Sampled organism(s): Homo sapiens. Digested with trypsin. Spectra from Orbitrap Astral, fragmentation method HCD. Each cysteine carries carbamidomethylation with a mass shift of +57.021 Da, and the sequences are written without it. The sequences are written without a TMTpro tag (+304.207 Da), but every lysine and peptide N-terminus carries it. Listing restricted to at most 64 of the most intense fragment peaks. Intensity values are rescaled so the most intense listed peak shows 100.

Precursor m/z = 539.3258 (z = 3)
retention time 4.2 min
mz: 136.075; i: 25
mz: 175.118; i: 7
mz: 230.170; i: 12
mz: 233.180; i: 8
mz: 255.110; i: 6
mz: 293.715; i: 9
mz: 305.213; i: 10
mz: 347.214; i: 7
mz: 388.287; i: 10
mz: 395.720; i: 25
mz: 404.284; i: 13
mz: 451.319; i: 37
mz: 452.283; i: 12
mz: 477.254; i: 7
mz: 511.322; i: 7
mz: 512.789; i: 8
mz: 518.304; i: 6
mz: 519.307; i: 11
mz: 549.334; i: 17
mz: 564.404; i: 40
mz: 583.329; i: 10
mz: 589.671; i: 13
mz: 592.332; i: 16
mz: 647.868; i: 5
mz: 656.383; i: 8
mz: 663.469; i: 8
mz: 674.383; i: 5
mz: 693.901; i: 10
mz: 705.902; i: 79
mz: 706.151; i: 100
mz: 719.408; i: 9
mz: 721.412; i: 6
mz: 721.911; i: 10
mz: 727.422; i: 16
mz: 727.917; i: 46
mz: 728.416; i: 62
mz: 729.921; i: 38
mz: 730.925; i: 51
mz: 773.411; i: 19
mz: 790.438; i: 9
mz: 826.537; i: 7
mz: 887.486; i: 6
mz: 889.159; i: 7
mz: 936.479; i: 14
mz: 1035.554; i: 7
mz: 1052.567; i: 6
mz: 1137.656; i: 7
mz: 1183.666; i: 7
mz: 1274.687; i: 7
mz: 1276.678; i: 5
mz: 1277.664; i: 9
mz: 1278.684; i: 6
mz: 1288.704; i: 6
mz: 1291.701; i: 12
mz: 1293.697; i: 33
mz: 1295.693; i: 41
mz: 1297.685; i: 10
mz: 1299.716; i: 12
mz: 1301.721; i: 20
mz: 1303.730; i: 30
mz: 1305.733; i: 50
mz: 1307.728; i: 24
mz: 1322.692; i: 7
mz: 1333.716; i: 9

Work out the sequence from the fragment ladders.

In neutral form, the 3+ precursor at m/z 539.3258 has a mass of 1614.956 Da.

y ladder, read from the C-terminal end, beginning with water plus a proton (19.018):
y1 451.319: +432.301 = K(+304.21)
y2 564.404: +113.085 = L/I
y3 663.469: +99.065 = V
y4 826.537: +163.068 = Y
Last y ion to whole peptide (MH+): 789.43 = a gap, not read here

From the N-terminus, the b series, with one proton (1.007) as its origin:
b1 404.284: +403.277 = V with the terminal +304.21
b2 519.307: +115.023 = D
b4 790.438: +271.131 = a gap (could be D + R, in either order)
b6 1052.567: +262.129 = a gap (could be V + Y, in either order)
The last b ion falls 545.39 short of MH+ minus water, which corresponds to a gap (could be K(+304.21) + L/I, in either order)

These singly charged ions give only part of the sequence: VD(271.131 Da)YVLK. I and L are not distinguished.

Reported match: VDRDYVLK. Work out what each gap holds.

- RD: calculated 271.128, observed 271.131
Total: 1614.959 Da calculated, 1614.956 Da from the precursor.

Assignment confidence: 99%
Ion assignments: [(564.404, "y2"), (451.319, "y1"), (136.075, "immonium Y"), (395.720, "b4(2+)"), (773.411, "b4-17"), (549.334, "y6(2+)"), (936.479, "b5-17"), (404.284, "b1"), (519.307, "b2"), (305.213, "tag ion"), (583.329, "b7(2+)"), (790.438, "b4"), (663.469, "y3"), (1035.554, "b6-17"), (826.537, "y4"), (477.254, "b5(2+)"), (1052.567, "b6")]